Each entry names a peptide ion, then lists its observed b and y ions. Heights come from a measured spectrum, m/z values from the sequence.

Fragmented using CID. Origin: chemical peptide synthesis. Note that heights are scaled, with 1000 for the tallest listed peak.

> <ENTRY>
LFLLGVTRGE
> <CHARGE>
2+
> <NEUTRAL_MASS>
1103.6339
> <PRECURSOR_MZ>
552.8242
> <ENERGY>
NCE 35
m/z  I  label
618.321  1000  y6
374.244  500  b3
462.231  440  y4
731.405  400  y7
844.489  340  y8
487.328  310  b4
900.567  290  b8
261.160  270  b2
643.418  250  b6
561.299  180  y5
361.183  140  y3
544.349  140  b5
422.748  120  y8++
450.787  110  b8++
744.465  90  b7
205.082  80  y2
957.588  60  b9
479.298  40  b9++
496.282  30  y9++
991.557  20  y9

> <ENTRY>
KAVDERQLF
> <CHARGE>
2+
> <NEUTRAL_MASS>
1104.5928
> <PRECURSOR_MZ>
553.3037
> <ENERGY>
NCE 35
m/z  I  label
692.373  1000  y5
977.505  840  y8
414.235  770  b4
470.764  770  b8++
906.468  690  y7
807.400  570  y6
563.330  160  y4
543.277  130  b5
404.203  100  y6++
453.738  80  y7++
699.378  80  b6
299.208  70  b3
200.139  60  b2
166.086  50  y1
279.170  50  y2
282.169  50  y4++
407.229  50  y3
827.437  50  b7
940.521  40  b8
350.193  20  b6++
489.256  20  y8++

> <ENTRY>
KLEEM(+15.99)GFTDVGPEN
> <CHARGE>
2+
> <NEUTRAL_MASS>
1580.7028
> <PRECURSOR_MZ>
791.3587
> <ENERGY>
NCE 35
m/z  I  label
1166.540  1000  b10
416.178  310  y4
725.332  300  b13++
1223.561  280  b11
851.397  170  b7
1067.471  170  b9
952.444  150  b8
359.156  110  y3
731.321  110  y7
500.271  80  b4
515.246  80  y5
630.273  80  y6
371.229  50  b3
647.307  50  b5
660.811  50  b12++
612.284  40  b11++
935.411  40  y9
1082.446  30  y10
1211.489  30  y11
583.774  20  b10++
704.328  20  b6
878.389  10  y8

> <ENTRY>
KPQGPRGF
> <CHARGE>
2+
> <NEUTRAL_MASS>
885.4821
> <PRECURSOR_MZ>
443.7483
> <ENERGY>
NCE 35
m/z  I  label
379.701  1000  y7++
758.394  740  y7
533.283  438  y5
661.342  301  y6
226.155  233  b2
332.698  82  b6++
361.209  82  b7++
476.262  55  y4
331.174  41  y6++
354.214  41  b3
223.108  27  y2
411.235  14  b4

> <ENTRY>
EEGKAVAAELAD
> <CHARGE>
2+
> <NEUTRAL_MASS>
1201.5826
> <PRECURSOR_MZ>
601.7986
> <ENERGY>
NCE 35
m/z  I  label
535.280  1000  b11++
499.761  390  b10++
447.209  380  y4
589.283  260  y6
756.389  250  b8
885.431  190  b9
614.314  170  b6
998.515  170  b10
518.246  160  y5
205.082  130  y2
685.352  130  b7
318.166  120  y3
443.219  70  b9++
944.505  60  y10
444.209  50  b4
515.246  50  b5
537.277  50  y11++
688.351  40  y7
759.388  30  y8
259.092  20  b2
887.483  20  y9
343.179  10  b7++
472.756  10  y10++

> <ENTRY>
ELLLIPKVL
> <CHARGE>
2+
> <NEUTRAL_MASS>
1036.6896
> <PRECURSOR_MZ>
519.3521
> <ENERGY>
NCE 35
m/z  I  label
456.318  1000  y4
569.402  456  y5
682.486  263  y6
582.386  228  b5
469.302  140  b4
795.570  140  y7
243.134  105  b2
356.218  105  b3
398.289  105  y7++
906.602  70  b8

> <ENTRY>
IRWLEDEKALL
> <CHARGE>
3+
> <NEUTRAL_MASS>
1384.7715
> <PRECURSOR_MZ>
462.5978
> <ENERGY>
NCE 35
m/z  I  label
627.846  1000  b10++
688.388  450  y6
349.703  420  b5++
569.356  180  b4
407.216  160  b6++
344.697  150  y6++
698.398  130  b5
444.318  110  y4
456.272  110  b3
409.219  100  y7++
571.304  100  b9++
573.361  100  y5
270.192  80  b2
817.430  70  y7
245.186  50  y2
558.800  50  y9++
636.851  50  y10++
285.182  30  b4++
535.785  30  b8++
132.102  20  y1
813.425  20  b6
942.468  20  b7
471.738  10  b7++

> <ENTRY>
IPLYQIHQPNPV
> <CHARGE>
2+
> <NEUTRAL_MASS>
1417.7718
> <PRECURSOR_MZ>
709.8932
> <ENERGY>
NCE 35
m/z  I  label
651.354  1000  b11++
602.827  470  b10++
653.351  420  y11++
1204.647  410  b10
993.552  400  b8
691.352  220  y6
215.139  180  y2
865.493  180  b7
426.235  160  y4
615.350  130  b5
728.434  100  b6
545.806  80  b9++
932.495  80  y8
1095.558  80  y9
554.293  70  y5
804.436  70  y7
497.279  50  b8++
1208.642  50  y10
324.228  40  b3
329.182  40  y3
548.283  40  y9++
346.180  30  y6++
466.751  30  y8++
487.292  30  b4
1090.604  30  b9
604.825  20  y10++
211.144  10  b2
1305.695  10  y11

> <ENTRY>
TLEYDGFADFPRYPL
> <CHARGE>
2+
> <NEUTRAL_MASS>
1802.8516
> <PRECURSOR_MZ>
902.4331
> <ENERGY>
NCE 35
m/z  I  label
645.372  1000  y5
792.440  460  y6
1159.494  360  b10
978.504  310  y8
1575.711  210  b13
1012.426  190  b9
1182.594  170  y10
1297.621  120  y11
795.367  110  y13++
826.362  90  b7
907.467  80  y7
1412.648  80  b12
1460.684  80  y12
788.359  70  b13++
548.319  60  y4
836.886  60  b14++
1125.573  60  y9
622.272  50  b5
730.846  50  y12++
392.218  40  y3
344.182  30  b3
1589.727  30  y13
507.245  20  b4
679.293  20  b6
706.828  20  b12++
1256.547  20  b11

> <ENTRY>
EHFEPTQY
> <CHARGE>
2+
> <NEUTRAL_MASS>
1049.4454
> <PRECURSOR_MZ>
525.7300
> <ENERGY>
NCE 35
m/z  I  label
869.379  1000  b7
508.240  770  y4
435.193  560  b7++
543.220  420  b4
182.081  380  y1
741.320  240  b6
310.140  150  y2
371.164  50  b6++
267.109  30  b2
414.177  30  b3
411.187  20  y3
637.283  20  y5
640.273  20  b5
784.351  20  y6

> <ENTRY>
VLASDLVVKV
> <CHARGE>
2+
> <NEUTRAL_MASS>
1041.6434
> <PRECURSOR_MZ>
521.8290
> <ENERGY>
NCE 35
m/z  I  label
463.289  1000  b9++
830.498  970  y8
797.477  660  b8
213.160  310  b2
246.181  250  y2
698.408  160  b7
759.461  160  y7
925.572  140  b9
415.753  100  y8++
345.250  80  y3
599.340  70  b6
284.197  60  b3
444.318  60  y4
472.295  50  y9++
486.256  50  b5
672.429  50  y6
371.229  40  b4
557.402  40  y5
943.582  40  y9
380.234  20  y7++

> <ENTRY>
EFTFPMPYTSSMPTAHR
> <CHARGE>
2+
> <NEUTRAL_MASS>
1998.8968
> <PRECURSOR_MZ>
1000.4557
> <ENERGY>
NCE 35
m/z  I  label
1247.584  1000  y11
1475.677  860  y13
738.342  700  y13++
811.876  510  y14++
581.315  350  y5
624.296  330  y11++
987.468  230  y9
886.420  220  y8
862.400  180  y15++
799.388  110  y7
1378.624  110  y12
712.356  100  y6
753.328  80  b6
935.934  60  y16++
1419.596  60  b12
1825.792  60  b16
913.400  50  b16++
378.166  40  b3
525.234  40  b4
622.287  40  b5
1150.531  40  y10
312.178  30  y2
383.215  30  y3
850.380  30  b7
1114.491  30  b9
484.263  20  y4
494.237  20  y9++
575.769  20  y10++
689.816  20  y12++
1201.523  20  b10
1288.555  20  b11
1622.745  20  y14
1723.793  20  y15
1688.734  10  b15